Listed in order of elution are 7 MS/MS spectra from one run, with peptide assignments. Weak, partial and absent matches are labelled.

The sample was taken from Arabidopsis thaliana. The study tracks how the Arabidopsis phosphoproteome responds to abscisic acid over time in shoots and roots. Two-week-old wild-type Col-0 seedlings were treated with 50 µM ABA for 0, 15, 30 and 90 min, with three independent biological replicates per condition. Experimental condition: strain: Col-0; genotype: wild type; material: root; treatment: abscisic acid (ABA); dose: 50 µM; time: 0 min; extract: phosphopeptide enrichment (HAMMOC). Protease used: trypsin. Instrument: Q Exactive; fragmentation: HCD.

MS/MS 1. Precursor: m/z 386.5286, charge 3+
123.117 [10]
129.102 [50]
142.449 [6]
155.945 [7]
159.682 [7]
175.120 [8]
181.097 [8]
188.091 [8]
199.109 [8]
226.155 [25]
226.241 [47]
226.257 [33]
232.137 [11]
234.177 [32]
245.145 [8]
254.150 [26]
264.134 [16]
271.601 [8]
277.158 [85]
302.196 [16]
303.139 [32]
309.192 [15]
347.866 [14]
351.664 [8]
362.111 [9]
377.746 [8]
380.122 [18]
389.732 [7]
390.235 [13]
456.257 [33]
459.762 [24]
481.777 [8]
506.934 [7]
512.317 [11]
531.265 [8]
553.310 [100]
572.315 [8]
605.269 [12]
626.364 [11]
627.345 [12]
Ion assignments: {"175.12": "y1", "456.26": "y4", "553.31": "y5", "277.16": "y5++", "389.73": "y7++", "199.11": "b2", "380.12": "b3", "605.27": "b5", "303.14": "b5++", "351.66": "b6++", "481.78": "y9-H3PO4++", "181.10": "b2-H2O", "362.11": "b3-H2O", "254.15": "b5-H3PO4++", "226.16": "internal PK"}
Sequence: PTT(+79.97)PKPPSPR
Probability: 85%
Other candidates: PT(+79.97)TPKPPSPR - 15%

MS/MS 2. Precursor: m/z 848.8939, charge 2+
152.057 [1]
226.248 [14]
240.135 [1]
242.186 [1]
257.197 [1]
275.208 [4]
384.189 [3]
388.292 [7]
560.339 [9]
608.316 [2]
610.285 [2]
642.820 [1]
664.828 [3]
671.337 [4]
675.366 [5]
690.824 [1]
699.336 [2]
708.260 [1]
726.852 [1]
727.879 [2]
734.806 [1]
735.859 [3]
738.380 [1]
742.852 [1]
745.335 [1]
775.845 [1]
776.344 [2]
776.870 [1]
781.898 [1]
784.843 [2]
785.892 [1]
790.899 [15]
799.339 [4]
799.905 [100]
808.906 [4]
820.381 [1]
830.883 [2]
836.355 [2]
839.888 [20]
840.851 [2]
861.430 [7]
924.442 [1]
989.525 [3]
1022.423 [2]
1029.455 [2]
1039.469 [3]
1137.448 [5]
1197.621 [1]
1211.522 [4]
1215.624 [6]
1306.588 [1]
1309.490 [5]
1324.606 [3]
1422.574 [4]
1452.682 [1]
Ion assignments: {"275.21": "y2", "388.29": "y3", "560.34": "y5", "675.37": "y6", "861.43": "y8", "989.53": "y9", "1215.62": "y11", "608.32": "y11++", "820.38": "y15++", "708.26": "b7", "836.36": "b8", "1022.42": "b10", "1137.45": "b11", "1309.49": "b13", "1422.57": "b14", "775.85": "b15++", "257.20": "y2-H2O", "1197.62": "y11-H2O", "642.82": "y12-H2O++", "671.34": "y13-H2O++", "727.88": "y14-H2O++", "240.14": "b3-H3PO4", "384.19": "b5-H3PO4", "610.29": "b7-H3PO4", "738.38": "b8-H3PO4", "924.44": "b10-H3PO4", "1039.47": "b11-H3PO4", "1211.52": "b13-H3PO4", "1324.61": "b14-H3PO4", "726.85": "b15-H3PO4++", "799.91": "precursor-H3PO4++", "839.89": "precursor-H2O++", "242.19": "internal LK", "776.34": "b15++ iso1"}
Sequence: GS(+79.97)LGSPEKGEN(+0.98)GDLKK
Probability: 90%

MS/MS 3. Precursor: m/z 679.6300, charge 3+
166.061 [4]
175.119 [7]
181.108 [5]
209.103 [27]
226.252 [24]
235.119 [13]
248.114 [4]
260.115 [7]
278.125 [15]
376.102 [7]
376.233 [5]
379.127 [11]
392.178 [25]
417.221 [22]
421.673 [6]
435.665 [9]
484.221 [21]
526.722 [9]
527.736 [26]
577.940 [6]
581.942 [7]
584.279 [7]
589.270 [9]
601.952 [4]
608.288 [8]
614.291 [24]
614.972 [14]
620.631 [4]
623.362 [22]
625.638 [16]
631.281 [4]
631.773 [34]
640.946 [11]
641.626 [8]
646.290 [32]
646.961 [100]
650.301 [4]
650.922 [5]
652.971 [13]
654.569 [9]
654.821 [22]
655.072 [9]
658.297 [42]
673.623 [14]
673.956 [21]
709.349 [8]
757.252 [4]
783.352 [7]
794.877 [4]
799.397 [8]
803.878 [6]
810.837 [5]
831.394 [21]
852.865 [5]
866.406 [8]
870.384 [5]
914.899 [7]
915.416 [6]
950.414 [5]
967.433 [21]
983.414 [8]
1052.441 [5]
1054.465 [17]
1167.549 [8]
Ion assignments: {"175.12": "y1", "417.22": "y5", "589.27": "y7", "646.29": "y8", "783.35": "y9", "392.18": "y9++", "870.38": "y10", "967.43": "y11", "484.22": "y11++", "1054.47": "y12", "527.74": "y12++", "1167.55": "y13", "584.28": "y13++", "709.35": "y15++", "831.39": "y17++", "914.90": "y18++", "950.41": "y19++", "209.10": "b2", "376.10": "b3", "757.25": "b6", "379.13": "b6++", "983.41": "b8", "810.84": "b15++", "799.40": "y17-CH4SO++", "278.13": "b3-H3PO4", "1052.44": "b9-H2O", "526.72": "b9-H2O++", "181.11": "a2", "658.30": "precursor-CH4SO+++", "673.62": "precursor-H2O+++", "673.96": "precursor-NH3+++"}
Sequence: HAS(+79.97)PM(+15.99)HLISPSHGGN(+0.98)GGGAR
Probability: 45%
Other candidates: another sequence or form - 55%

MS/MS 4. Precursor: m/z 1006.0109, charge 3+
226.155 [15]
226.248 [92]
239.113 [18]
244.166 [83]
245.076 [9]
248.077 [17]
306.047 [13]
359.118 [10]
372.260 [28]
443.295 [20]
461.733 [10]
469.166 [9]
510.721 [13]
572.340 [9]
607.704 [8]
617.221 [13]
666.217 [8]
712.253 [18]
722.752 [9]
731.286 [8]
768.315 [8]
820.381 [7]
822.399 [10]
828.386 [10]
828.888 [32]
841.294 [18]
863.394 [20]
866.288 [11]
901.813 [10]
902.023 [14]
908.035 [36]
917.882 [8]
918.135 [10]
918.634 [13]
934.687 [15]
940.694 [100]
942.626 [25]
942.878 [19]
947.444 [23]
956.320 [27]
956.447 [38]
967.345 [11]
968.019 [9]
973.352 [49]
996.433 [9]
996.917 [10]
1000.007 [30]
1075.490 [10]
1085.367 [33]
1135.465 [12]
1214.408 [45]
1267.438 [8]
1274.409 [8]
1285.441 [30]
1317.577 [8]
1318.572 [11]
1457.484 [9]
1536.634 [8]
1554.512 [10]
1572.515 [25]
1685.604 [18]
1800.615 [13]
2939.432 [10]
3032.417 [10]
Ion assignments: {"244.17": "y2", "372.26": "y3", "443.30": "y4", "572.34": "y5", "666.22": "y10++", "722.75": "y11++", "866.29": "y14++", "901.81": "y15++", "1274.41": "y21++", "239.11": "b2", "469.17": "b4", "712.25": "b6", "841.29": "b7", "956.32": "b8", "1085.37": "b9", "1214.41": "b10", "607.70": "b10++", "1285.44": "b11", "1457.48": "b13", "1572.52": "b14", "1685.60": "b15", "1800.62": "b16", "226.16": "y2-H2O", "617.22": "y10-H3PO4++", "731.29": "y12-H3PO4++", "1267.44": "b11-H2O", "1554.51": "b14-H2O", "973.35": "precursor-H3PO4+++", "1000.01": "precursor-H2O+++", "245.08": "internal DE", "359.12": "internal DDQ"}
Sequence: HTDDQDEDEEAGDDIDT(+79.97)S(+79.97)S(+79.97)EEAKPK
Probability: 95%

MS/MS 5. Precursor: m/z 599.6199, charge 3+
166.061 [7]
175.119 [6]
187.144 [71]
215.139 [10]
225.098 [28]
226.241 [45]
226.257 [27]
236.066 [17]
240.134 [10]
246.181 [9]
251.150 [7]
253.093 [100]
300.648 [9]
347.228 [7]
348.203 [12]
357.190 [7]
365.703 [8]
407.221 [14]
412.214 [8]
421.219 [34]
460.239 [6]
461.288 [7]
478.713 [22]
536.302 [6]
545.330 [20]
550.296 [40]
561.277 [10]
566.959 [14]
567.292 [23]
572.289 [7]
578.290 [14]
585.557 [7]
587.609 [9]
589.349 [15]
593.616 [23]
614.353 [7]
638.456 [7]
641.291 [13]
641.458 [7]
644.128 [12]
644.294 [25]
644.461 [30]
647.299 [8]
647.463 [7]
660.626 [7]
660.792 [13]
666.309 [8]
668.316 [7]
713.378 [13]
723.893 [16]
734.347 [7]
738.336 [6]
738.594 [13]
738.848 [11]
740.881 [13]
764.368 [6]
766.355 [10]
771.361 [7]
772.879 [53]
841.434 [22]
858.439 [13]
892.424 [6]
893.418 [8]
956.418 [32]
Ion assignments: {"246.18": "y2", "347.23": "y3", "545.33": "y5", "956.42": "y8", "478.71": "y8++", "772.88": "y13++", "561.28": "y14+++", "253.09": "b2", "300.65": "b5++", "713.38": "b6", "357.19": "b6++", "841.43": "b7", "421.22": "b7++", "614.35": "y6-H3PO4", "858.44": "y8-H3PO4", "550.30": "y10-H3PO4++", "723.89": "y13-H3PO4++", "740.88": "y13-CH4SO++", "764.37": "y13-NH3++", "412.21": "b7-H2O++", "225.10": "a2", "566.96": "precursor-H3PO4+++", "578.29": "precursor-CH4SO+++", "593.62": "precursor-H2O+++", "251.15": "internal LH", "348.20": "internal HPL", "461.29": "internal PLHL", "589.35": "internal PLHLQ", "567.29": "precursor-H3PO4+++ iso1"}
Sequence: DHPLHLQPM(+15.99)S(+79.97)PTTVK
Probability: 98%

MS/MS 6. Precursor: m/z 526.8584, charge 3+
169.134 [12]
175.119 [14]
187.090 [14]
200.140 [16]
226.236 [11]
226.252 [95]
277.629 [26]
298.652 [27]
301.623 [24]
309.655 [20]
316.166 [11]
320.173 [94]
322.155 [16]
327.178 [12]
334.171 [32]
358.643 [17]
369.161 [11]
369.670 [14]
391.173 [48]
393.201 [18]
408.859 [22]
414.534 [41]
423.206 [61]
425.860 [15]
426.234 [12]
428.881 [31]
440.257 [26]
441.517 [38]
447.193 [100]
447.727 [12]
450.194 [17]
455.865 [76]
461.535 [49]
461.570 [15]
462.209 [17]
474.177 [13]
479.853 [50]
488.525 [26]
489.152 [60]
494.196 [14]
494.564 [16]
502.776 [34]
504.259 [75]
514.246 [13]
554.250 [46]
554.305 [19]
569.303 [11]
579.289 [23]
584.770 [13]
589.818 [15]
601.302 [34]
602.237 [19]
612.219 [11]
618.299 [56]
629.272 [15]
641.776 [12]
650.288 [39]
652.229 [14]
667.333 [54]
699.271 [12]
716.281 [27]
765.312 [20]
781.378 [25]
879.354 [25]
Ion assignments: {"175.12": "y1", "322.16": "y2", "489.15": "y3", "602.24": "y4", "301.62": "y4++", "716.28": "y5", "358.64": "y5++", "699.27": "y10++", "391.17": "y3-H3PO4", "504.26": "y4-H3PO4", "618.30": "y5-H3PO4", "309.66": "y5-H3PO4++", "584.77": "y9-H3PO4++", "650.29": "y10-H3PO4++", "652.23": "b5-H3PO4", "765.31": "b6-H3PO4", "879.35": "b7-H3PO4", "494.20": "precursor-H3PO4+++"}
Sequence: T(+79.97)MRNS(+79.97)LNIS(+79.97)M(+15.99)R
Probability: 98%

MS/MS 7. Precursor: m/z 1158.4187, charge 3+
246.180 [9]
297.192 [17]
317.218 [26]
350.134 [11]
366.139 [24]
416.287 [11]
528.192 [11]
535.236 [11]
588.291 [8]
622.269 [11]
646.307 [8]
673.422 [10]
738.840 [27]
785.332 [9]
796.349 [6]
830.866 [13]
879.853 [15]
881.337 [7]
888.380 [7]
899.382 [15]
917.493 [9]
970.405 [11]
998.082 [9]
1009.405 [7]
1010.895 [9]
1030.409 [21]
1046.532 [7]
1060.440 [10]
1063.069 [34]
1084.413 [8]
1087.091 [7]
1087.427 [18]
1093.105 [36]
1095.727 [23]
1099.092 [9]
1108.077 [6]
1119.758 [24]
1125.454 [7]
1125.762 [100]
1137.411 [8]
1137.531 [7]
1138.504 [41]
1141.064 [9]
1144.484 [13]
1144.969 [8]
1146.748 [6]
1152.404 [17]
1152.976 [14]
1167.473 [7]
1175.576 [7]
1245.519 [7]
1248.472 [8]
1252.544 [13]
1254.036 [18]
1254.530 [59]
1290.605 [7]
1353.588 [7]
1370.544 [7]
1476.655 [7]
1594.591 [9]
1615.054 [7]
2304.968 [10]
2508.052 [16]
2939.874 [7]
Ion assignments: {"246.18": "y2", "317.22": "y3", "416.29": "y4", "673.42": "y6", "917.49": "y8", "1046.53": "y9", "1175.58": "y10", "588.29": "y10++", "1290.61": "y11", "1476.66": "y13", "738.84": "y13++", "796.35": "y14++", "879.85": "y15++", "1010.90": "y17++", "1084.41": "y18++", "881.34": "b8", "830.87": "y15-H3PO4++", "888.38": "y16-H3PO4++", "1594.59": "y27-NH3++", "1125.76": "precursor-H3PO4+++", "1152.40": "precursor-H2O+++", "297.19": "internal PAK"}
Sequence: ST(+79.97)PAKNSDS(+79.97)EEM(+15.99)FDS(+79.97)DGEDEEEDKEVAVK
Probability: 40%
Other candidates: S(+79.97)TPAKNSDS(+79.97)EEM(+15.99)FDS(+79.97)DGEDEEEDKEVAVK - 30%; STPAKNS(+79.97)DS(+79.97)EEM(+15.99)FDS(+79.97)DGEDEEEDKEVAVK - 15%; another sequence or form - 15%